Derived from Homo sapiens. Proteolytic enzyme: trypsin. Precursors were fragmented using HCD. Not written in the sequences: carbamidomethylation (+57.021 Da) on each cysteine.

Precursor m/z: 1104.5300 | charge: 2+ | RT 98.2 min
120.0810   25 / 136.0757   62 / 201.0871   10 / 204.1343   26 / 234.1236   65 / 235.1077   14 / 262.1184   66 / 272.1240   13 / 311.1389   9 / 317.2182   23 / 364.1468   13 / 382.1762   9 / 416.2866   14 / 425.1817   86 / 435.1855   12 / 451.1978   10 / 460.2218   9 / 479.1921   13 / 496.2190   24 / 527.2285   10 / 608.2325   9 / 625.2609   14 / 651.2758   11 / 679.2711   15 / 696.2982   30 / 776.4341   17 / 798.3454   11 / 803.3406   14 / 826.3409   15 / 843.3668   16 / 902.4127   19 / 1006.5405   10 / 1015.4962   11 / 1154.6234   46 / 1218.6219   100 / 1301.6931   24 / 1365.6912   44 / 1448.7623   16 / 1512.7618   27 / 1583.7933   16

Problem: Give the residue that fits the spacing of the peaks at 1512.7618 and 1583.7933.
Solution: The gap amounts to 71.0315; the matching residue is alanine (A) at residue mass 71.0371.

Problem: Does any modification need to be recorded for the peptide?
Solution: Yes, modified as follows: oxidation on M14.

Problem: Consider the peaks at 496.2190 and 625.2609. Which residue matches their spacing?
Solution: gap=129.0419; residue=glutamate (E); residue mass=129.0426

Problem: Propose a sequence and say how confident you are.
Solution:
1) NFYAEAFFPDMVNM[Oxidation]VVLGK 0.98

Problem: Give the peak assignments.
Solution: 120.08 imm F; 136.08 imm Y; 201.09 AE internal; 204.13 y2; 234.12 a2; 235.11 YA internal; 262.12 b2; 272.12 AEA internal; 311.14 FY internal; 317.22 y3; 382.18 FYA internal; 416.29 y4; 425.18 b3; 435.19 YAEA internal; 460.22 VNM[Oxidation]V internal; 479.19 b4-NH3; 496.22 b4; 608.23 b5-NH3; 625.26 b5; 679.27 b6-NH3; 696.30 b6; 776.43 y7; 826.34 b7-NH3; 843.37 b7; 1006.54 y9; 1154.62 y11-CH4SO; 1218.62 y11; 1301.69 y12-CH4SO; 1365.69 y12; 1448.76 y13-CH4SO; 1512.76 y13; 1583.79 y14